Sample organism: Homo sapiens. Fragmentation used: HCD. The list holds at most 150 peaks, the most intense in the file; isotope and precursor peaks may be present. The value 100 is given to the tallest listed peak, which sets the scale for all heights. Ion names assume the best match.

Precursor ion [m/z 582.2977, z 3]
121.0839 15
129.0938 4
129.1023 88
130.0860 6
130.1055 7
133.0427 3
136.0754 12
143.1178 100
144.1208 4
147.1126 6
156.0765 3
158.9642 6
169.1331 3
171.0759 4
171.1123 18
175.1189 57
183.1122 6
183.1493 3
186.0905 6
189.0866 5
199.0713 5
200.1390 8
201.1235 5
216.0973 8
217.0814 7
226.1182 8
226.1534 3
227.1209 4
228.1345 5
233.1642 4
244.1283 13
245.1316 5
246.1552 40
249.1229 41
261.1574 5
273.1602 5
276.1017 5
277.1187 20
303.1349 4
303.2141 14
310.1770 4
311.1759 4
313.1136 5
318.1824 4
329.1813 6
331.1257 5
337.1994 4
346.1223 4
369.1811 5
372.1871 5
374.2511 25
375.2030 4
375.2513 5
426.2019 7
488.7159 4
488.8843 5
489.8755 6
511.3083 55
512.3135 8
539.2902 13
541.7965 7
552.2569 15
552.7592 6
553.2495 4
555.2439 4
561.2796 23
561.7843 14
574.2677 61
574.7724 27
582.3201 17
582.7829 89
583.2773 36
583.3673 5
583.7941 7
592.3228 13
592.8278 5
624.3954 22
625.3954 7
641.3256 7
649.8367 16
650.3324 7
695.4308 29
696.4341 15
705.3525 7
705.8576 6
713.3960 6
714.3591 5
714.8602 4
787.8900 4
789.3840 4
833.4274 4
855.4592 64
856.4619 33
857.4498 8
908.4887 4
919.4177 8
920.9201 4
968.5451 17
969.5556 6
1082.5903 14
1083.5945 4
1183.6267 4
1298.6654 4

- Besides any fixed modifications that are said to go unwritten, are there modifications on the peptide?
  Yes. The peptide carries the following: carbamidomethylation on C9.

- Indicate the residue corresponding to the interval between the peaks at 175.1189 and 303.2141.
  The two peaks differ by 128.0952; this matches lysine (K), residue mass 128.0950.

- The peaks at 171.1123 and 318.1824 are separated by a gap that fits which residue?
  The spacing comes out at 147.0701. That corresponds to phenylalanine (F), residue mass 147.0684.

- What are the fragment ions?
  y1 +R 175.1189; y2 +K 303.2141; y3 +A 374.2511; y4 +H 511.3083; y5 +I 624.3954; y6 +A 695.4308; y7 +C[Carbamidomethyl] 855.4592; y8 +L 968.5451; y9 +N 1082.5903; y9++ 541.7965; y10 +T 1183.6267; y10++ 592.3228; y11 +D 1298.6654; y11++ 649.8367; y12++ +E 714.3591; y13++ +F 787.8900; b2 +GL 171.1123; b3 +F 318.1824; y11-NH3++ 641.3256; y12-H2O++ 705.3525; a2 143.1178; DT-CO internal 189.0866; DT-H2O internal 199.0713; AK internal 200.1390; TN internal 216.0973; DT internal 217.0814; NL internal 228.1345; LF-CO internal 233.1642; FE-CO internal 249.1229; LF internal 261.1574; FE internal 277.1187; DTN-H2O internal 313.1136; TNL internal 329.1813; DTN internal 331.1257; HAK internal 337.1994; EDT internal 346.1223; immonium C(cam) 133.0427; a2 M+1 144.1208; y3 M+1 375.2513; y4 M+1 512.3135; y10++ M+1 592.8278; y5 M+1 625.3954; y11++ M+1 650.3324; y6 M+1 696.4341; y12-H2O++ M+1 705.8576; y12++ M+1 714.8602; y7 M+1 856.4619; y8 M+1 969.5556; y9 M+1 1083.5945

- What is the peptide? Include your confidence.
  GLFEDTNLC[Carbamidomethyl]AIHAKR
Confidence: high

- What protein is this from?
  Histone H3.3 (H3-3A, P84243), residues 103 to 117; it is shared, with other genes numbering 3.